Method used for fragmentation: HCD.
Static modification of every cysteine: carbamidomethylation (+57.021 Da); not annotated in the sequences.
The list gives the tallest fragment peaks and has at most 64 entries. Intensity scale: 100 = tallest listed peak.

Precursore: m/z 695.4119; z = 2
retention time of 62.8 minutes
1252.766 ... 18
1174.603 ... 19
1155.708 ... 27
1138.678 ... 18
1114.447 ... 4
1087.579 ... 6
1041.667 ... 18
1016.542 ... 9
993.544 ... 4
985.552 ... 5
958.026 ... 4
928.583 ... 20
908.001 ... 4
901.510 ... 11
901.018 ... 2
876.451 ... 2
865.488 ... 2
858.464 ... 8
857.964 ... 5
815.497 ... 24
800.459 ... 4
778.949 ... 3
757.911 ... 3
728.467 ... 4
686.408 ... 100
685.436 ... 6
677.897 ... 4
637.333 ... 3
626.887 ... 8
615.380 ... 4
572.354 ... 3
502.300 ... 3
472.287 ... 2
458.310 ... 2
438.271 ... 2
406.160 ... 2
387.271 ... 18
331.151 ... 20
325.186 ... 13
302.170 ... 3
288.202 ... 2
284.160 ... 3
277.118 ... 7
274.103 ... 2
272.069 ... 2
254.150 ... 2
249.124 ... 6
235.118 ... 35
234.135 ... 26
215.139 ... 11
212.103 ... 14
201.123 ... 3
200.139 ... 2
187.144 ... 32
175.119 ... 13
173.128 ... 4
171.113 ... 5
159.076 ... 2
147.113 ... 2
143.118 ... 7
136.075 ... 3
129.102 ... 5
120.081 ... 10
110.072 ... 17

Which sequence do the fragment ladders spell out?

With a charge of 2+, the precursor at m/z 695.4119 amounts to 1388.809 Da as a neutral molecule.

Series: y; read from: C-terminus; start: water plus a proton (19.018):
y1 175.119: +156.101 = R
y2 288.202: +113.083 = L/I
y3 387.271: +99.069 = V
y4 502.300: +115.029 = D
y5 615.380: +113.080 = L/I
y6 728.467: +113.087 = L/I
y7 815.497: +87.030 = S
y8 928.583: +113.086 = L/I
y9 1041.667: +113.084 = L/I
y10 1155.708: +114.041 = N
y11 1252.766: +97.058 = P
Remainder from the last y ion to MH+: 137.05 = H

The matched peptide reads HPNIISLLDVIR and has a calculated mass of 1388.814 Da. The steps do not tell L from I, so the letters chosen there are not shown by the ladders.

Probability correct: 0.99
Explained peaks: 110.07 is imm(H), 173.13 is internal IS-28, 175.12 is y1, 201.12 is internal IS, 212.10 is internal PN, 235.12 is b2, 288.20 is y2, 325.19 is internal PNI, 331.15 is b3-18, 387.27 is y3, 438.27 is internal PNII, 502.30 is y4, 615.38 is y5, 626.89 is y11^2, 686.41 is prec-18^2, 728.47 is y6, 815.50 is y7, 928.58 is y8, 985.55 is b9-18, 1041.67 is y9, 1138.68 is y10-17, 1155.71 is y10, 1252.77 is y11